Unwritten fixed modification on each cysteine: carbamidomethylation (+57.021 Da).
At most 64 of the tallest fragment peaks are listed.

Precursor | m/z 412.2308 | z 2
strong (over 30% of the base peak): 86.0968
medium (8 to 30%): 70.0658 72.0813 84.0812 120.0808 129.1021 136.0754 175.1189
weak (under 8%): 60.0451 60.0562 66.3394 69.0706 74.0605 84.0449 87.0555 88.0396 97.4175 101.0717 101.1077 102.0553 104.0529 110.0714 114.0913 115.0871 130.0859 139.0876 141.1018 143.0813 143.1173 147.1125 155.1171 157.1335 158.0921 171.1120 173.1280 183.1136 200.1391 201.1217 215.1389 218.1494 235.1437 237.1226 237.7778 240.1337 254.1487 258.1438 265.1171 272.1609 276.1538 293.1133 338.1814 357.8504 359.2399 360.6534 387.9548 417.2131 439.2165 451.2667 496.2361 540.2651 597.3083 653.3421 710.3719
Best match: LGLTYEK
Assignment confidence: firm
Modifications: none
Chemical formula: C38H62N8O12
Theoretical neutral mass: 822.4487 Da
Precursor mass error: -2.0 ppm
Precursor neutral mass: 822.447 Da
Stretches of unproven order: none
Peak annotations: T immonium (74.0605); E-H2O immonium (84.0449); K-NH3 immonium (84.0812); L/I immonium (86.0968); K immonium (101.1077); E immonium (102.0553); y1-H2O+ (129.1021); y1-NH3+ (130.0859); Y immonium (136.0754); a2+ (143.1173); y1+ (147.1125); b2+ (171.1120); LT internal (215.1389); TY-CO internal (237.1226); GLT-H2O internal (254.1487); y2-H2O+ (258.1438); TY internal (265.1171); GLT internal (272.1609); y2+ (276.1538); YE internal (293.1133); y3+ (439.2165); y4+ (540.2651); y5+ (653.3421); y6+ (710.3719)

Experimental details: Cleaved with trypsin. The measurements used Q Exactive as the mass spectrometer and HCD for fragmentation.